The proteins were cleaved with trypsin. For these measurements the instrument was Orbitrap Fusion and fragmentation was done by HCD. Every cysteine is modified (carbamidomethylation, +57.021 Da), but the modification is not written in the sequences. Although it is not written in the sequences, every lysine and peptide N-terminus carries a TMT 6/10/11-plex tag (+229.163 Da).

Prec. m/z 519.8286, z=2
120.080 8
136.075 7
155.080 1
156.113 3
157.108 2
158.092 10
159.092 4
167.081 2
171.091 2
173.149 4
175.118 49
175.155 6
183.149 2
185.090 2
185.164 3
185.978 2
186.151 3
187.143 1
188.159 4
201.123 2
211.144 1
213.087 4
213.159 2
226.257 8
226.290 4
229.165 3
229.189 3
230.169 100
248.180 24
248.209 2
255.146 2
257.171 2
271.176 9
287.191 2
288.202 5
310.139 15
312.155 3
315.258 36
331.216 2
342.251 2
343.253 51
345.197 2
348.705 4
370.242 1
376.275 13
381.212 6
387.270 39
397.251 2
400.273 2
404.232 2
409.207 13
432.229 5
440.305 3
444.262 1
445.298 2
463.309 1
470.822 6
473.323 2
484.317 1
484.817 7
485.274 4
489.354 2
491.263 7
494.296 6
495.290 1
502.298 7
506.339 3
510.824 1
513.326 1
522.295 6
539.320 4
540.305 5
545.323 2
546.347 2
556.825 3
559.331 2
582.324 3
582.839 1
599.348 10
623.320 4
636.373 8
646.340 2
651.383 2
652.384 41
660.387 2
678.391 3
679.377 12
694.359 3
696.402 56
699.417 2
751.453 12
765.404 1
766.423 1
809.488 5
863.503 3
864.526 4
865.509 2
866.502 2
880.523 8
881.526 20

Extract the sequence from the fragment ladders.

The neutral mass of the precursor (m/z 519.8286, 2+) is 1037.643 Da.

Series: y; read from: C-terminus; start: water plus a proton (19.018):
y1 175.118: +156.100 = R
y2 288.202: +113.084 = L/I
y3 387.270: +99.068 = V
y4 502.298: +115.028 = D
y5 599.348: +97.050 = P
y6 696.402: +97.054 = P
From the last y ion up to MH+: 342.25 = L/I with the terminal +229.16

b ions read from the N-terminal end; the starting point is a proton (1.007):
b1 343.253: +342.246 = L/I with the terminal +229.16
b2 440.305: +97.052 = P
b4 652.384: +212.079 = a gap (could be D + P, in either order)
b5 751.453: +99.069 = V
Taking water and the last b ion from MH+ leaves 269.19 = a gap (could be L/I + R, in either order)

Peptide match LPPDVLR; calc. mass 1037.644 Da. The mass differences alone cannot distinguish L from I.

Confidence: very high, 99%
Peak labels: y1-H2O (157.108); y1-NH3 (158.092); y1 (175.118); PD-CO internal (185.090); VL-CO internal (185.164); PD internal (213.087); VL internal (213.159); cleaved tag (230.169); y2-NH3 (271.176); y2 (288.202); PPD internal (310.139); PDV internal (312.155); a1 (315.258); b1 (343.253); y6++ (348.705); y3-NH3 (370.242); y3 (387.270); PPDV internal (409.207); b2 (440.305); y4-NH3 (485.274); y4 (502.298); prec-H2O++ (510.824); y5-NH3 (582.324); y5 (599.348); b4 (652.384); y6-H2O (678.391); y6-NH3 (679.377); y6 (696.402); b5 (751.453)